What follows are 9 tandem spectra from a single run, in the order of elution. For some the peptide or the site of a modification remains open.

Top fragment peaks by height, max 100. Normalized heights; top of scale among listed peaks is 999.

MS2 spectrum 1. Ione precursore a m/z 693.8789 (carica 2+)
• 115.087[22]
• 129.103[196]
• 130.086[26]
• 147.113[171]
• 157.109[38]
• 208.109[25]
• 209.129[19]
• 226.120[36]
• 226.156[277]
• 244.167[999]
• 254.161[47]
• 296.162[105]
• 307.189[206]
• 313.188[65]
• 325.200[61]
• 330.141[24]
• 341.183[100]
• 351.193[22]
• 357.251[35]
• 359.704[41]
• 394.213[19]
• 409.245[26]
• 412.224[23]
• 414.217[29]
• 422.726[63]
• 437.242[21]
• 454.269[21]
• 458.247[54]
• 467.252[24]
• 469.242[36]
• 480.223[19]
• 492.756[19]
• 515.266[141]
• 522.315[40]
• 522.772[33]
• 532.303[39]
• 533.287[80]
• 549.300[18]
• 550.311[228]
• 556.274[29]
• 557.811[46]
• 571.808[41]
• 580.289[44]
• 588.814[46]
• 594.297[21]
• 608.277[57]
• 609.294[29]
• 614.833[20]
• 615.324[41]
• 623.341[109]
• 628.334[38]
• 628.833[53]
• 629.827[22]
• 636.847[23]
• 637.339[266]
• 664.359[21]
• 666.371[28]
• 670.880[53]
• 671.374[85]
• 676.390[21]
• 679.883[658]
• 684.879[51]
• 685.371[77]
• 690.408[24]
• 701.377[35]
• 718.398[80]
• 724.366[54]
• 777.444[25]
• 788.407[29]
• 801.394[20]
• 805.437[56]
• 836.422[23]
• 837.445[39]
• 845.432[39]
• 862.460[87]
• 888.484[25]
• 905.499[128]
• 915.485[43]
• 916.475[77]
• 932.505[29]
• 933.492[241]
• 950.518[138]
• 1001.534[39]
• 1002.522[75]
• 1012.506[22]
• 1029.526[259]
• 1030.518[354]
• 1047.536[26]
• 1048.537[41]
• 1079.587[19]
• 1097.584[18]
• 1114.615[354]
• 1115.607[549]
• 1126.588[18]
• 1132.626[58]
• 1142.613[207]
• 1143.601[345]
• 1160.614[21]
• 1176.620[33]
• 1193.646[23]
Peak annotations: 147.113 -> y1 +K | 244.167 -> y2 +P | 357.251 -> y3 +I | 454.269 -> y4 +N(-nh3) | 837.445 -> y9 | 254.161 -> b2 +RP | 325.200 -> b3 +A | 550.311 -> b5 +PQ | 718.398 -> b7 +PA | 359.704 -> b7++ | 805.437 -> b8 +S | 862.460 -> b9 +G | 933.492 -> b10 +A | 467.252 -> b10++ | 1030.518 -> b11 +N(-nh3) | 1143.601 -> b12 +I | 129.103 -> y1-H2O | 130.086 -> y1-NH3 | 226.156 -> y2-H2O | 437.242 -> y4-NH3 | 522.772 -> y11-H2O++ | 307.189 -> b3-H2O | 532.303 -> b5-H2O | 533.287 -> b5-NH3 | 701.377 -> b7-NH3 | 351.193 -> b7-NH3++ | 788.407 -> b8-NH3 | 394.213 -> b8-H2O++ | 845.432 -> b9-NH3 | 422.726 -> b9-H2O++ | 915.485 -> b10-H2O | 916.475 -> b10-NH3 | 458.247 -> b10-H2O++ | 1012.506 -> b11-H2O | 522.315 -> a5 | 690.408 -> a7 | 777.444 -> a8 | 905.499 -> a10 | 1002.522 -> a11 | 1115.607 -> a12 | 684.879 -> p-H2O++ | 685.371 -> p-NH3++ | 226.120 -> internal PQ
Candidate: RPAPQPASGAN(-nh3)IPK (prob. 75%); or something unlisted (prob. 25%)
Precursor neutral mass: 1385.743 Da

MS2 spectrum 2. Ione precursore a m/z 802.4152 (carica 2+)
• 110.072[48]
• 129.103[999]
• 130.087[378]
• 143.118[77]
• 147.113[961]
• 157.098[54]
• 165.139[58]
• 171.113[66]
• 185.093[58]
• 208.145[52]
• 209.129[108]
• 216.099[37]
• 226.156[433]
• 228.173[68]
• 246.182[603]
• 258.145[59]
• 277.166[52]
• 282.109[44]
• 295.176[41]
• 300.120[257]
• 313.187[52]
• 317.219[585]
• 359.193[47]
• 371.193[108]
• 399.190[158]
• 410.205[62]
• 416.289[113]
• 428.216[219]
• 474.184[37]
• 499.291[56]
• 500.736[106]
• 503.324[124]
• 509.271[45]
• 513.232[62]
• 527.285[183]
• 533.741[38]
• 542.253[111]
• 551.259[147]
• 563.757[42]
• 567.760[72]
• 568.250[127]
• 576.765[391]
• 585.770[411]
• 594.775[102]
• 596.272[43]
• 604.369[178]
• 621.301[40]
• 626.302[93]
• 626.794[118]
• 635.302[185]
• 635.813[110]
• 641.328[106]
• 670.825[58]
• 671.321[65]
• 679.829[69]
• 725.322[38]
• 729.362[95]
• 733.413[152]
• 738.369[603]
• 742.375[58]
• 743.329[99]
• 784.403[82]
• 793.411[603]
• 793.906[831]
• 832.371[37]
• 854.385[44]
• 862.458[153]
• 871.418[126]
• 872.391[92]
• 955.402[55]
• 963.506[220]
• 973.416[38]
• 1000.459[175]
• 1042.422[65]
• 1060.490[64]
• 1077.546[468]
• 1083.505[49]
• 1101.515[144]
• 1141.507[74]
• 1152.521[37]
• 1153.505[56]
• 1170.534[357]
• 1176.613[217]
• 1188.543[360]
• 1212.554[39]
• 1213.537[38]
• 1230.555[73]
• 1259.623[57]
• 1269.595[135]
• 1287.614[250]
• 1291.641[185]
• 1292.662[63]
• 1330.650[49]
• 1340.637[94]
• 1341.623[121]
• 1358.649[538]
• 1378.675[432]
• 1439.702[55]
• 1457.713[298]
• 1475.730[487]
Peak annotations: 147.113 -> y1 +K | 246.182 -> y2 +V | 317.219 -> y3 +A | 416.289 -> y4 +V | 503.324 -> y5 +S | 604.369 -> y6 +T | 733.413 -> y7 +E | 862.458 -> y8 +E | 963.506 -> y9 +T | 1077.546 -> y10 +N | 1176.613 -> y11 +V | 1291.641 -> y12 +D | 1378.675 -> y13 +S | 1475.730 -> y14 +P | 738.369 -> y14++ | 226.156 -> b2 +KP | 313.187 -> b3 +S | 428.216 -> b4 +D | 527.285 -> b5 +V | 641.328 -> b6 +N | 742.375 -> b7 +T | 871.418 -> b8 +E | 1000.459 -> b9 +E | 500.736 -> b9++ | 1101.515 -> b10 +T | 551.259 -> b10++ | 1188.543 -> b11 +S | 594.775 -> b11++ | 1287.614 -> b12 +V | 1358.649 -> b13 +A | 679.829 -> b13++ | 1457.713 -> b14 +V | 729.362 -> b14++ | 129.103 -> y1-H2O | 130.087 -> y1-NH3 | 228.173 -> y2-H2O | 208.145 -> b2-H2O | 209.129 -> b2-NH3 | 295.176 -> b3-H2O | 410.205 -> b4-H2O | 509.271 -> b5-H2O | 854.385 -> b8-NH3 | 1083.505 -> b10-H2O | 542.253 -> b10-H2O++ | 1170.534 -> b11-H2O | 585.770 -> b11-H2O++ | 1269.595 -> b12-H2O | 635.302 -> b12-H2O++ | 1340.637 -> b13-H2O | 1341.623 -> b13-NH3 | 670.825 -> b13-H2O++ | 671.321 -> b13-NH3++ | 1439.702 -> b14-H2O | 499.291 -> a5 | 1259.623 -> a12 | 1330.650 -> a13 | 793.411 -> p-H2O++ | 793.906 -> p-NH3++ | 143.118 -> internal VA-CO | 157.098 -> internal PS-CO | 171.113 -> internal VA | 185.093 -> internal PS | 216.099 -> internal NT | 258.145 -> internal SVA | 282.109 -> internal PSD-H2O | 300.120 -> internal PSD | 359.193 -> internal TSVA | 399.190 -> internal PSDV | 474.184 -> internal NTEE | 513.232 -> internal PSDVN
Candidate: KPSDVNTEETSVAVK (prob. 99%)
Intensity explained: 87% | Precursor neutral mass: 1602.816 Da

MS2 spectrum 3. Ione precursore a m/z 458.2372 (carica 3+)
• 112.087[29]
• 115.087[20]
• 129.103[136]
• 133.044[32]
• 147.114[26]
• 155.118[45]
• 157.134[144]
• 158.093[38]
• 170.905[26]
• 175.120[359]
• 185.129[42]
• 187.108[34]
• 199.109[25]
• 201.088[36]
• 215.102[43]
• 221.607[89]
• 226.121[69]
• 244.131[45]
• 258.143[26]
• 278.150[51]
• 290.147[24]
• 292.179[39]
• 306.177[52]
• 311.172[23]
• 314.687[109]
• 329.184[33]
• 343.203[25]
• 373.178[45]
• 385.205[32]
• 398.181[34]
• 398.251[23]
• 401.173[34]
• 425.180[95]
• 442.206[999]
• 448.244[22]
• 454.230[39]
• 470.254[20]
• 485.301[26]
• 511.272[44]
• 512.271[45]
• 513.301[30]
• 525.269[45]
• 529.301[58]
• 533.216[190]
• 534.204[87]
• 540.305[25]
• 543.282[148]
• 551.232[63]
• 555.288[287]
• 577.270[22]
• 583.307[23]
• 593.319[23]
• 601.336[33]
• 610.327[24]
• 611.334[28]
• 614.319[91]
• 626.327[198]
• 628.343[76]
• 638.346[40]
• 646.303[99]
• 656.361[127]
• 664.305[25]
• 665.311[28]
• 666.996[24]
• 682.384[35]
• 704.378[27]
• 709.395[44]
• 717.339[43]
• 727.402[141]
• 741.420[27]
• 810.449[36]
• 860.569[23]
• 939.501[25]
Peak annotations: 175.120 -> y1 +R | 290.147 -> y2 +D | 373.178 -> y3 +T(-h2o) | 533.216 -> y4 +C(cam) | 646.303 -> y5 +L | 717.339 -> y6 +A | 215.102 -> b2 +VD | 343.203 -> b3 +K | 543.282 -> b5 +EA | 656.361 -> b6 +L | 727.402 -> b7 +A | 158.093 -> y1-NH3 | 454.230 -> b4-H2O | 525.269 -> b5-H2O | 638.346 -> b6-H2O | 709.395 -> b7-H2O | 187.108 -> a2 | 311.172 -> internal KEA-H2O | 329.184 -> internal KEA | 112.087 -> imm(R-NH3) | 133.044 -> imm(C(cam))
Candidate: VDKEALALC(cam)T(-h2o)DR (prob. 80%); or VDKEALALC(cam)TD(-h2o)R (prob. 5%)
Precursor neutral mass: 1371.690 Da

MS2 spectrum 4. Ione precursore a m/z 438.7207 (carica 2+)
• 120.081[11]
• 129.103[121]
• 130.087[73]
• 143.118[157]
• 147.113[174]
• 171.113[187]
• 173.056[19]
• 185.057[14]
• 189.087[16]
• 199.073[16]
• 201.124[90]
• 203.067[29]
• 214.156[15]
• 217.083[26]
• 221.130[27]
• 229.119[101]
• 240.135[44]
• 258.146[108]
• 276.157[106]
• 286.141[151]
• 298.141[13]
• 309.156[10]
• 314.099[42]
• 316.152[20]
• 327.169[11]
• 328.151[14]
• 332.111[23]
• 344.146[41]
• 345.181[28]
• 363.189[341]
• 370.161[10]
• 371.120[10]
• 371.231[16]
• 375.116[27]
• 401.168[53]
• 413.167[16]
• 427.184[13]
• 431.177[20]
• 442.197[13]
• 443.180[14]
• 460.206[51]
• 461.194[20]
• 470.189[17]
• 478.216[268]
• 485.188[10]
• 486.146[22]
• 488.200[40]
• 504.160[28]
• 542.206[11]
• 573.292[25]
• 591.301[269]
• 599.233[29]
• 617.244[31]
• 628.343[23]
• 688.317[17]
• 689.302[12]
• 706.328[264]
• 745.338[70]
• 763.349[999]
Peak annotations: 147.113 -> y1 +K | 276.157 -> y2 +E | 363.189 -> y3 +S | 478.216 -> y4 +D | 591.301 -> y5 +I | 706.328 -> y6 +D | 763.349 -> y7 +G | 171.113 -> b2 +LG | 286.141 -> b3 +D | 129.103 -> y1-H2O | 130.087 -> y1-NH3 | 345.181 -> y3-H2O | 460.206 -> y4-H2O | 461.194 -> y4-NH3 | 573.292 -> y5-H2O | 688.317 -> y6-H2O | 689.302 -> y6-NH3 | 745.338 -> y7-H2O | 143.118 -> a2 | 258.146 -> a3 | 173.056 -> internal GD | 185.057 -> internal DS-H2O | 189.087 -> internal SE-CO | 199.073 -> internal SE-H2O | 201.124 -> internal DI-CO | 203.067 -> internal DS | 217.083 -> internal SE | 229.119 -> internal DI | 298.141 -> internal IDS-H2O | 314.099 -> internal DSE-H2O | 316.152 -> internal IDS | 332.111 -> internal DSE | 344.146 -> internal DID | 401.168 -> internal GDID | 431.177 -> internal DIDS
Candidate: LGDIDSEK (prob. 99%)
Intensity explained: 90% | Precursor neutral mass: 875.427 Da

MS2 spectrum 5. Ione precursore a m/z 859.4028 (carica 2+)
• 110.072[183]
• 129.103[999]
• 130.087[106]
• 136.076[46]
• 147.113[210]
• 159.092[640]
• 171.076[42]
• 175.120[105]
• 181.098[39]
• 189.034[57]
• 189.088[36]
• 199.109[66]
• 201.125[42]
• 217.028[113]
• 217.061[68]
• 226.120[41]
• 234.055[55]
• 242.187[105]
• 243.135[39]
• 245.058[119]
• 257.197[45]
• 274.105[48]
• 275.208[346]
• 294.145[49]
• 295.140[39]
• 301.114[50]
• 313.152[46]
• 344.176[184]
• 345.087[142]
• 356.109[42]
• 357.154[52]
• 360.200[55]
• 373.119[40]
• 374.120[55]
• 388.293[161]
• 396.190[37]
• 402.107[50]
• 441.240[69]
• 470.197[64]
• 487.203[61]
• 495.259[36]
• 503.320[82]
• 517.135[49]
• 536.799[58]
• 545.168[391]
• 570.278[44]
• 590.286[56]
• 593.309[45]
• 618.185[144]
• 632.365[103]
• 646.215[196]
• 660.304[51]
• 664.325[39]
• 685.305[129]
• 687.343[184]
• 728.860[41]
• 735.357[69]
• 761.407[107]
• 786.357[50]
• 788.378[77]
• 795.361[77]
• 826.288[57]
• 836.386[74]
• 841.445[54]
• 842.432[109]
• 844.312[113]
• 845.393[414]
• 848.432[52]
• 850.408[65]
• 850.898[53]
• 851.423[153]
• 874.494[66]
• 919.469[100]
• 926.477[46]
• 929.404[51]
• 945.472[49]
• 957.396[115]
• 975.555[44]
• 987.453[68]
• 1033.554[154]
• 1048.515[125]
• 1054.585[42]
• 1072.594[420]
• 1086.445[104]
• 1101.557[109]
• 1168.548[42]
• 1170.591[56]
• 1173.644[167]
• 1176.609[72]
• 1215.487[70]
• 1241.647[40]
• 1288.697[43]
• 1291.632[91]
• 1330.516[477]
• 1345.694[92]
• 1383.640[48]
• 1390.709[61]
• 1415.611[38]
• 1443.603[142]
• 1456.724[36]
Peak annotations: 147.113 -> y1 +K | 275.208 -> y2 +K | 388.293 -> y3 +L | 503.320 -> y4 +D | 632.365 -> y5 +E | 761.407 -> y6 +E | 874.494 -> y7 +L | 1072.594 -> y9 +PT | 536.799 -> y9++ | 1173.644 -> y10 +T | 1345.694 -> y12 +GD | 245.058 -> b2 +M(ox)D(-h2o) | 373.119 -> b3 +Q | 545.168 -> b5 +GD | 646.215 -> b6 +T | 844.312 -> b8 +PT | 957.396 -> b9 +L | 1086.445 -> b10 +E | 1215.487 -> b11 +E | 1330.516 -> b12 +D | 1443.603 -> b13 +L | 786.357 -> b14++ +K | 129.103 -> y1-H2O | 130.087 -> y1-NH3 | 257.197 -> y2-H2O | 1054.585 -> y9-H2O | 1456.724 -> y13-NH3 | 728.860 -> y13-NH3++ | 929.404 -> a9 | 1415.611 -> a13 | 850.898 -> p-NH3++ | 274.105 -> internal GDT | 301.114 -> internal QGD | 356.109 -> internal EED-H2O | 374.120 -> internal EED | 441.240 -> internal PTLE | 487.203 -> internal LEED | 570.278 -> internal PTLEE | 685.305 -> internal PTLEED
Candidate: M(ox)D(-h2o)QGDTPTLEEDLKK (prob. 90%)
Intensity explained: 51% | Precursor neutral mass: 1716.791 Da

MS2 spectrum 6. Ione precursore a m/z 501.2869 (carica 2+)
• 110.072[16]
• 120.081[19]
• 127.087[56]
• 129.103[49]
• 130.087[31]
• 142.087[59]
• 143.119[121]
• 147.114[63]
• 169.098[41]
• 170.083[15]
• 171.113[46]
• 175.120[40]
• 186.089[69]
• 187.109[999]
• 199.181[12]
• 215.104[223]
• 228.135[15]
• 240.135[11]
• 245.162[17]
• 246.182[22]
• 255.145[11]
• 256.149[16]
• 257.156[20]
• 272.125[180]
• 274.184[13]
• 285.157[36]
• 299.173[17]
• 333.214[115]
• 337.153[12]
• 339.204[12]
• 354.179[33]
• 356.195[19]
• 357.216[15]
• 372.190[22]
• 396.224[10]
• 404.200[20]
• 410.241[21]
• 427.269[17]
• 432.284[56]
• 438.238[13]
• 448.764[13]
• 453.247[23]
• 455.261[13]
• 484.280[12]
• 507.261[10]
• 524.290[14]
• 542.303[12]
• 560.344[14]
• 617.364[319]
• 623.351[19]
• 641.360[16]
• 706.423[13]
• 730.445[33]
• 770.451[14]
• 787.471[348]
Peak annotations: 147.114 -> y1 +K | 246.182 -> y2 +V | 333.214 -> y3 +S | 432.284 -> y4 +V | 560.344 -> y5 +Q | 617.364 -> y6 +G | 730.445 -> y7 +I | 787.471 -> y8 +G | 215.104 -> b2 +DV | 272.125 -> b3 +G | 129.103 -> y1-H2O | 130.087 -> y1-NH3 | 357.216 -> y7-NH3++ | 770.451 -> y8-NH3 | 187.109 -> a2 | 143.119 -> internal GI-CO | 171.113 -> internal GI | 186.089 -> internal GQ | 228.135 -> internal QV | 285.157 -> internal GQV | 299.173 -> internal IGQ | 356.195 -> internal GIGQ | 372.190 -> internal GQVS
Candidate: DVGIGQVSVK (prob. 99%)
Intensity explained: 82% | Precursor neutral mass: 1000.559 Da

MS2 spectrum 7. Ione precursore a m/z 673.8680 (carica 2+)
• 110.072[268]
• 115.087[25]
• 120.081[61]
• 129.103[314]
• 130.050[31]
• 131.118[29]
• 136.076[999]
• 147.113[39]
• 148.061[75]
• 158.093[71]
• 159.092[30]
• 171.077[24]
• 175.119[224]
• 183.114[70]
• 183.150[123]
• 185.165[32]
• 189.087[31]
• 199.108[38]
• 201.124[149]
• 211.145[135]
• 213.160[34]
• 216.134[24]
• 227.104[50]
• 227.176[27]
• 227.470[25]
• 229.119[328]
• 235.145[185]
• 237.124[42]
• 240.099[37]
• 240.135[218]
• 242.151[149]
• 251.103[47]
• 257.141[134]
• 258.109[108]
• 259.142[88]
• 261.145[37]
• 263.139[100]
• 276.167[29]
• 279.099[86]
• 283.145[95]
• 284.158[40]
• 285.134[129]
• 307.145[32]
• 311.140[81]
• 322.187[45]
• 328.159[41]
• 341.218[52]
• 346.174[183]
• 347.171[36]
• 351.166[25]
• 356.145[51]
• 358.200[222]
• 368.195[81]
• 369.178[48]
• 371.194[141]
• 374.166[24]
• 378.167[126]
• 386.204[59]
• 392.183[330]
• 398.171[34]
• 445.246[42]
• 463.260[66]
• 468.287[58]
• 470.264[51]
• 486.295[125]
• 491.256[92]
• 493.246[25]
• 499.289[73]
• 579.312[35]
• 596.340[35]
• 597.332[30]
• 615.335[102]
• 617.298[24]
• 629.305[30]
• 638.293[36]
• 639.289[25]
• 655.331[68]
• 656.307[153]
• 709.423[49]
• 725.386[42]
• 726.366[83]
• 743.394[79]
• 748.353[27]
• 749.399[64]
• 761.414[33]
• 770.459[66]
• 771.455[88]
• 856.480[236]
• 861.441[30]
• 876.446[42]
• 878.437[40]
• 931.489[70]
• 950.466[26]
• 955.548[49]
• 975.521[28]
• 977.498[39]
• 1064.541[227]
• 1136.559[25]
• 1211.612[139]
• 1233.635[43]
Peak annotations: 148.061 -> y1 +E | 261.145 -> y2 +I | 358.200 -> y3 +P | 486.295 -> y4 +K | 615.335 -> y5 +E | 743.394 -> y6 +Q | 856.480 -> y7 +L | 955.548 -> y8 +V | 1233.635 -> y10 +DY | 229.119 -> b2 +ID | 392.183 -> b3 +Y | 491.256 -> b4 +V | 861.441 -> b7 +LQE | 130.050 -> y1-H2O | 468.287 -> y4-H2O | 597.332 -> y5-H2O | 725.386 -> y6-H2O | 726.366 -> y6-NH3 | 374.166 -> b3-H2O | 201.124 -> a2 | 463.260 -> a4 | 341.218 -> internal VLQ | 368.195 -> internal QEK-H2O | 371.194 -> internal LQE | 378.167 -> internal DYV | 386.204 -> internal QEK | 470.264 -> internal VLQE | 499.289 -> internal LQEK | 136.076 -> imm(Y)
Candidate: IDYVLQEKPIE (prob. 99%)
Intensity explained: 42% | Precursor neutral mass: 1345.721 Da

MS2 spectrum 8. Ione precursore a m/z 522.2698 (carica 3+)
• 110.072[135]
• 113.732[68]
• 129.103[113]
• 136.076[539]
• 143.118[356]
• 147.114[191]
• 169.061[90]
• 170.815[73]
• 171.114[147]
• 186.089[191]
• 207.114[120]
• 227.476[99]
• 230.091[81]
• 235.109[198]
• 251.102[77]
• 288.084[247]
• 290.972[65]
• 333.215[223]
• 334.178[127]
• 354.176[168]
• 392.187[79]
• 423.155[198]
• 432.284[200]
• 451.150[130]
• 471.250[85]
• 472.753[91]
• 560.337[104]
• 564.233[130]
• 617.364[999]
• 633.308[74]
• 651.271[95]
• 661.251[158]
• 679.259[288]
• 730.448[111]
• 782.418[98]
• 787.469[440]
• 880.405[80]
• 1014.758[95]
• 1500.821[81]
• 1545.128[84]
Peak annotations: 147.114 -> y1 +K | 333.215 -> y3 +SV | 432.284 -> y4 +V | 560.337 -> y5 +Q | 617.364 -> y6 +G | 730.448 -> y7 +I | 787.469 -> y8 +G | 288.084 -> b3 +N(deam)GD | 451.150 -> b4 +Y | 564.233 -> b5 +L | 679.259 -> b6 +D | 129.103 -> y1-H2O | 661.251 -> b6-H2O | 423.155 -> a4 | 143.118 -> internal GI-CO | 171.114 -> internal GI | 186.089 -> internal GQ | 136.076 -> imm(Y)
Candidate: N(deam)GDYLDVGIGQVSVK (prob. 98%)
Intensity explained: 69% | Precursor neutral mass: 1563.788 Da

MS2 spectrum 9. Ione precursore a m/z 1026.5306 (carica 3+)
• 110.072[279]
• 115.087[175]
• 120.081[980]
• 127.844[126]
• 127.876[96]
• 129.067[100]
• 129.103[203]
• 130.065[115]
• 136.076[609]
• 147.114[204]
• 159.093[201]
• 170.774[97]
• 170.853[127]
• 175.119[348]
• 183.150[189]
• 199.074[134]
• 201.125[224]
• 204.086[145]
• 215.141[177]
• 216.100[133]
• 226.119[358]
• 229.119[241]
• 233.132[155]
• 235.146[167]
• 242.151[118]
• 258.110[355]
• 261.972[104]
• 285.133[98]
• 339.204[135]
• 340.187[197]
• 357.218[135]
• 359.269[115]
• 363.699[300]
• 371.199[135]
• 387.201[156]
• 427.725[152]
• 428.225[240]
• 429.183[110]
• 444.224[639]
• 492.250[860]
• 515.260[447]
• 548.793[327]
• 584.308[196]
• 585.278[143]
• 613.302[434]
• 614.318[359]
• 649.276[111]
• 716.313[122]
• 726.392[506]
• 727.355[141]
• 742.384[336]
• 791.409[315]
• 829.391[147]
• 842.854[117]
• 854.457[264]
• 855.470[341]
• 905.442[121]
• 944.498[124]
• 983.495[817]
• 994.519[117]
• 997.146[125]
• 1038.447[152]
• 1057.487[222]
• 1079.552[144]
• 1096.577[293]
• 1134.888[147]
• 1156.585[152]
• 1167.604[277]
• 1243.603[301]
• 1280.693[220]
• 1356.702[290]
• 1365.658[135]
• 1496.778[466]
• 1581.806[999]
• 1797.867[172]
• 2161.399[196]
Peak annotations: 175.119 -> y1 +R | 387.201 -> y3 +PD | 444.224 -> y4 +G | 515.260 -> y5 +A | 614.318 -> y6 +V | 742.384 -> y7 +Q | 855.470 -> y8 +L | 1243.603 -> y11 +C(cam)EV | 1356.702 -> y12 +L | 1581.806 -> y14 +PQ | 791.409 -> y14++ | 1797.867 -> y16 +SE | 429.183 -> b4 | 613.302 -> b6 +AL | 726.392 -> b7 +L | 854.457 -> b8 +Q | 983.495 -> b9 +E | 1096.577 -> b10 +I | 1167.604 -> b11 +A | 1280.693 -> b12 +L | 1496.778 -> b14 +SE | 1079.552 -> b10-NH3 | 129.067 -> internal AG | 201.125 -> internal LS | 226.119 -> internal PQ | 229.119 -> internal EV | 242.151 -> internal LQ | 258.110 -> internal QE | 339.204 -> internal PQL
Candidate: M(ox)ALD(-h2o)ALLQEIALSEPQLC(cam)EVLQVAGPDR (prob. 85%); or something unlisted (prob. 15%)
Intensity explained: 51% | Precursor neutral mass: 3076.570 Da

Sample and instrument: In terms of species, the sample is from Homo sapiens. 293T cells transfected with FLAG-DDHD2, treated 24 h with oleic acid, lysed in NP-40; anti-FLAG immunoprecipitation, FLAG peptide elution; LC-MS/MS on Orbitrap Fusion Lumos. Proteins were proteolysed with trypsin. Run on Orbitrap Fusion Lumos, fragmented with HCD.